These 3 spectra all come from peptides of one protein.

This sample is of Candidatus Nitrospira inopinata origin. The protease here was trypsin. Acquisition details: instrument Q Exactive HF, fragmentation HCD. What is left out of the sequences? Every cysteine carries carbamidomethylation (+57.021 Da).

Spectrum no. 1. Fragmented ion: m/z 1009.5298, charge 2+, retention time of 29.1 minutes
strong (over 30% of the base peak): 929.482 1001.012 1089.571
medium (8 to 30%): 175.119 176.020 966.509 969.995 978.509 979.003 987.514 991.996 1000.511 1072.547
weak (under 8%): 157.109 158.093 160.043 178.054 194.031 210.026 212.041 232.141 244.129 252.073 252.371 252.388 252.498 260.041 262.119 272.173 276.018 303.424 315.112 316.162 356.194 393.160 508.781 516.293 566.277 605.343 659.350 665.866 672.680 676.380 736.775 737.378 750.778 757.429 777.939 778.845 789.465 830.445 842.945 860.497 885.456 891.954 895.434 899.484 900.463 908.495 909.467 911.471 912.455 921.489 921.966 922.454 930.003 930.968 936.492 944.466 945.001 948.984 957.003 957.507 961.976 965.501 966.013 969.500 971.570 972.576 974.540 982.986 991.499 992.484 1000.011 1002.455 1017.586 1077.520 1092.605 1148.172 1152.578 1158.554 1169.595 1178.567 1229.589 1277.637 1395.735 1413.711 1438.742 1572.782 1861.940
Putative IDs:
1. RAYTIAIANDPSGNGAITGR [very strong]
Interpreted peaks: y1-H2O 157.109, y1-NH3 158.093, y1 175.119, y2 232.141, y3-NH3 316.162, NGAI internal 356.194, b5 605.343, b6-NH3 659.350, b6 676.380, b7 789.465, b8 860.497, y10-H2O 911.471, y10-NH3 912.455, y10 929.482, b9 974.540, precursor-NH3^2+ 1001.012, b10-NH3 1072.547, b10 1089.571, y12 1158.554, b11-NH3 1169.595, y13 1229.589, y15 1413.711, b16 1572.782, y19 1861.940

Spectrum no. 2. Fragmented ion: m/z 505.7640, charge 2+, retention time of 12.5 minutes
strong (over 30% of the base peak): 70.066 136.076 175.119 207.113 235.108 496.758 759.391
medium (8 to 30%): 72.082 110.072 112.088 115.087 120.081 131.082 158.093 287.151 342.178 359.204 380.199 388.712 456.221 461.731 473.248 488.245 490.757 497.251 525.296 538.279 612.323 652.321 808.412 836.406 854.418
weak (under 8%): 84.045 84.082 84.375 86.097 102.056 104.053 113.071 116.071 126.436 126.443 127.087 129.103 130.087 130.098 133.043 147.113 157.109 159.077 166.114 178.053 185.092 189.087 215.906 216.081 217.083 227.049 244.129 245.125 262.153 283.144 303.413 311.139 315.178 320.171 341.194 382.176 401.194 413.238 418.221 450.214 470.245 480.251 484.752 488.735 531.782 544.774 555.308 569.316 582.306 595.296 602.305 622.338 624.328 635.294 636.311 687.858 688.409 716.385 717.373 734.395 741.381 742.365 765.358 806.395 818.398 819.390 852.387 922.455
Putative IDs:
1. AYFRNPSR [very strong]
Interpreted peaks: imm. P 70.066, imm. R-NH3 112.088, imm. F 120.081, imm. Y 136.076, y1-H2O 157.109, y1-NH3 158.093, y1 175.119, PS internal 185.092, a2 207.113, b2 235.108, y2-NH3 245.125, y2 262.153, YF-CO internal 283.144, YF internal 311.139, y5^2+ 315.178, y3-H2O 341.194, y3-NH3 342.178, y3 359.204, y6-NH3^2+ 380.199, b3 382.176, y6^2+ 388.712, FRN internal 418.221, y4-NH3 456.221, y7-NH3^2+ 461.731, y7^2+ 470.245, y4 473.248, precursor-H2O^2+ 496.758, precursor-NH3^2+ 497.251, b4 538.279, y5-NH3 612.323, a5 624.328, b5-NH3 635.294, b5 652.321, y6-NH3 759.391, a7 808.412, b7-H2O 818.398, b7 836.406, y7-NH3 922.455

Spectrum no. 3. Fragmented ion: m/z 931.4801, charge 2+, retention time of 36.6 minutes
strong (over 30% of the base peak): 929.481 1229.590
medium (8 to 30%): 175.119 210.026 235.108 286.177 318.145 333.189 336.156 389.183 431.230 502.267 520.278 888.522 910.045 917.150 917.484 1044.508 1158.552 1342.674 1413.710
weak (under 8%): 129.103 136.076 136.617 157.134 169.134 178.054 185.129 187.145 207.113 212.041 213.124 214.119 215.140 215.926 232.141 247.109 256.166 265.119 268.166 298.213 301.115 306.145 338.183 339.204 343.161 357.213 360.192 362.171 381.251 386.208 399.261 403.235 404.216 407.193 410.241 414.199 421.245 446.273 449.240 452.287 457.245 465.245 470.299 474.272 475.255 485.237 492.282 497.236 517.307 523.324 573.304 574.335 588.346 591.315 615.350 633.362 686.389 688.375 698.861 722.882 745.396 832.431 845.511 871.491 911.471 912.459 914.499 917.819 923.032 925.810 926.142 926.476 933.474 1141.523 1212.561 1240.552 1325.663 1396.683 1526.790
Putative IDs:
1. AYTIAIANDPSGNGAITGR [very strong]
Interpreted peaks: imm. Y 136.076, IA-CO internal 157.134, y1 175.119, IA internal 185.129, TI-CO internal 187.145, a2 207.113, TI internal 215.140, y2 232.141, b2 235.108, YT-H2O internal 247.109, AIA internal 256.166, YT internal 265.119, TIA-H2O internal 268.166, TIA internal 286.177, IAI internal 298.213, AND internal 301.115, b3-H2O 318.145, y3 333.189, b3 336.156, TIAI internal 399.261, IAND internal 414.199, a4 421.245, b4-H2O 431.230, y4 446.273, b4 449.240, y10^2+ 465.245, a5 492.282, b5-H2O 502.267, y5 517.307, b5 520.278, y6 574.335, b6-H2O 615.350, b6 633.362, b7-H2O 686.389, y7 688.375, y8 745.396, y9 832.431, y10-H2O 911.471, y10-NH3 912.459, y10 929.481, b9 933.474, y11 1044.508, y12-NH3 1141.523, y12 1158.552, y13-NH3 1212.561, y13 1229.590, y14 1342.674, y15-NH3 1396.683, y15 1413.710, y16 1526.790

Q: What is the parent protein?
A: Uncharacterized protein (NITINOP_1648, A0A0S4KS99).

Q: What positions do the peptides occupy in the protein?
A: RAYTIAIANDPSGNGAITGR (76-95), AYTIAIANDPSGNGAITGR (77-95), AYFRNPSR (117-124).

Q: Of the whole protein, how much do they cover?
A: Coverage 13% (28/211 residues).